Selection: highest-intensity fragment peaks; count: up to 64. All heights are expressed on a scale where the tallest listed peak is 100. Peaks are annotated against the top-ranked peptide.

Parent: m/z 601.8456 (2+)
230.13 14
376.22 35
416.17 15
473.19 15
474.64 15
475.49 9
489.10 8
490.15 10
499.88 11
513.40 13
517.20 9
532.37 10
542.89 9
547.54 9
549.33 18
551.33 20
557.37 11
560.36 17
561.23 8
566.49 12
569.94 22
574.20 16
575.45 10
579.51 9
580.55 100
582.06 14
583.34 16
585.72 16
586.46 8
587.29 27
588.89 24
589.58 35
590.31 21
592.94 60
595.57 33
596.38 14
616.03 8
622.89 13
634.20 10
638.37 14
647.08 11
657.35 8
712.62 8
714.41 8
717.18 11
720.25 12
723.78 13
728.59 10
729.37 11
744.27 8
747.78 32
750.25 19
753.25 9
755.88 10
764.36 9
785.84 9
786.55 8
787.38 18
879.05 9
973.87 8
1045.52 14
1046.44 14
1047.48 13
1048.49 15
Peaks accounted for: y4 (473.19) | y5 (587.29) | b2 (517.20) | y3 or b1 (416.17) | y7 or b5 (787.38) | prec-H2O 2+ (592.94)
Possible sequences: {"(tmt)-WTVNGQLR": "strong, 90%"}
PTMs: a TMT 6/10/11-plex tag on the N-terminus; Chemical formula: C51[13C]4H88N15[15N]O14; Precursor error: -0.3 ppm; Explained intensity: 14%; Bonds covered: 3 of 7; Residues the ladder does not order: W1-T2, G5-R8

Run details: Organisms in this study: Homo sapiens and Mus musculus. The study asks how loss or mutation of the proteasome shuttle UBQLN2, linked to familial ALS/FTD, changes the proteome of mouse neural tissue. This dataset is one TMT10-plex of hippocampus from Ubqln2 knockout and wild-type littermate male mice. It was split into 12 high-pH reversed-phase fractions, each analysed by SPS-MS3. Experimental condition: material: hippocampus; tmt channels: Ubqln2 knockout and wild type littermates mixed; method: TMT10-plex SPS-MS3, Orbitrap Fusion; fraction: 1. The digestion used trypsin. How were the ions fragmented? By CID. Expect fragment mass errors of up to 0.5 m/z.